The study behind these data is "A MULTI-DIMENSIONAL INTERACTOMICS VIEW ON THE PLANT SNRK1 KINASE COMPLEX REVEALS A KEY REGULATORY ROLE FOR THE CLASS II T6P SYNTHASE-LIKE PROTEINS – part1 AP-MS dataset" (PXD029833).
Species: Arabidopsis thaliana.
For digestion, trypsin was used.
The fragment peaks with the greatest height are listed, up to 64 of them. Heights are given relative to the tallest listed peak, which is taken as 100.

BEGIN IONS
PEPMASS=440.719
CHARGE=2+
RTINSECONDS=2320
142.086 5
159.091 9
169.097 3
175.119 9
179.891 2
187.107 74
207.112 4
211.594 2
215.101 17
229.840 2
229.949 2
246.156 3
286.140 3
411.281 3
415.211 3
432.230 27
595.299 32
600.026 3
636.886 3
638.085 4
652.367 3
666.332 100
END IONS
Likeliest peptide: DVAYWAR 99%
Theoretical neutral mass: 879.4239 Da
Cleavages seen: 5 of 6
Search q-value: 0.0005
Protein match: Alpha,alpha-trehalose-phosphate synthase [UDP-forming] 5 (TPS5, O23617)
Position in protein: 532-538
Fragment annotation: {"y5+": 666.332, "a2+": 187.107, "y4+": 595.299, "y3+": 432.230, "b2+": 215.101, "Imm-W": 159.091, "y1+": 175.119, "b3+": 286.140, "y3-NH3+": 415.211, "y2+": 246.156}